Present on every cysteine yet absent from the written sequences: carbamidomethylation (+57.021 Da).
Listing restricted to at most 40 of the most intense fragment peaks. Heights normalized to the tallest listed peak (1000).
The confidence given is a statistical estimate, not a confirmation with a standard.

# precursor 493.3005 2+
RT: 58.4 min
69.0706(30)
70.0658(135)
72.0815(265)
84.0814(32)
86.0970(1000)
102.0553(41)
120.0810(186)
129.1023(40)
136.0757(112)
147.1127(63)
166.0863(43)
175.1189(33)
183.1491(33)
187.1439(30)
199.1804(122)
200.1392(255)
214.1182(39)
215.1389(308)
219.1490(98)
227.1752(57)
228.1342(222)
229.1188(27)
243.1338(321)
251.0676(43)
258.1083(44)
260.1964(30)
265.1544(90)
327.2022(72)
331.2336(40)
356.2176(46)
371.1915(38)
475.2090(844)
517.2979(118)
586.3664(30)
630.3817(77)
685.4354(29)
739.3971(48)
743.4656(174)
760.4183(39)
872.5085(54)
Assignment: IELIGEALK (99%)
Calculated monoisotopic mass: 984.5855 Da
Error: +0.9 ppm
Intensity explained: 49%
Cleavages seen: 7 of 8
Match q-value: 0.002
Taxon: Porites lobata
Residues whose order the peaks leave open: G5-E6
Ions assigned: {"84.0814": "imm K-NH3", "86.0970": "imm L/I", "102.0553": "imm E", "129.1023": "y1-H2O+", "147.1127": "y1+", "199.1804": "internal LI-CO", "215.1389": "a2+", "227.1752": "internal LI", "243.1338": "b2+", "258.1083": "internal GEA", "260.1964": "y2+", "331.2336": "y3+", "356.2176": "b3+", "371.1915": "internal IGEA", "517.2979": "y5+", "630.3817": "y6+", "743.4656": "y7+", "872.5085": "y8+"}

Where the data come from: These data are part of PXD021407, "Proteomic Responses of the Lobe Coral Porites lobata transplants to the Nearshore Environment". Sampled organism(s): Porites lobata. Experimental condition: material: coral fragment; extract: host S9 post-mitochondrial protein fraction, tryptic digest. Peptides were produced with trypsin as the protease. Instrument: Q Exactive, HCD.